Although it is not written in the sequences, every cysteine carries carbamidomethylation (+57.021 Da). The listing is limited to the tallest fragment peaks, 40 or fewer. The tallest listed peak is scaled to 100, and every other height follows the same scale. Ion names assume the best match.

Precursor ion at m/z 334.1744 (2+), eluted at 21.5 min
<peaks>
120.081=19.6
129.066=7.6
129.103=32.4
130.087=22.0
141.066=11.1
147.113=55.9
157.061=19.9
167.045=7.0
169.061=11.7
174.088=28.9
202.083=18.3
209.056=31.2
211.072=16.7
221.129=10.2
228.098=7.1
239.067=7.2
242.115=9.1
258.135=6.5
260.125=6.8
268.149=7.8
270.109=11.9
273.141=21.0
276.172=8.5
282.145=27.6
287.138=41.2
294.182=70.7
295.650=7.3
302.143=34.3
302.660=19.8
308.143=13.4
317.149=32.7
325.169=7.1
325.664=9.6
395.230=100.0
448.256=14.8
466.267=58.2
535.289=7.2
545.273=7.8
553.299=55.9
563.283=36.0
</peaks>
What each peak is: 147.113 -> y1 +K; 294.182 -> y2 +F; 395.230 -> y3 +T; 466.267 -> y4 +A; 553.299 -> y5 +S; 202.083 -> b2 +NS; 129.103 -> y1-H2O; 130.087 -> y1-NH3; 276.172 -> y2-H2O; 448.256 -> y4-H2O; 535.289 -> y5-H2O; 268.149 -> y5-H2O²⁺; 174.088 -> a2; 325.169 -> precursor-H2O²⁺; 325.664 -> precursor-NH3²⁺; 242.115 -> int. SAT-H2O; 260.125 -> int. SAT; 120.081 -> Imm-F
Possible peptides:
* NSATFK 99%
Modifications: none; Formula: C29H46N8O10; Calculated monoisotopic mass: 666.3337 Da; Mass error: +0.8 ppm; Intensity explained: 58%; Precursor neutral mass: 666.334 Da

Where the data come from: Source organism: Homo sapiens. Protease for the digest: trypsin. Ions fragmented via HCD.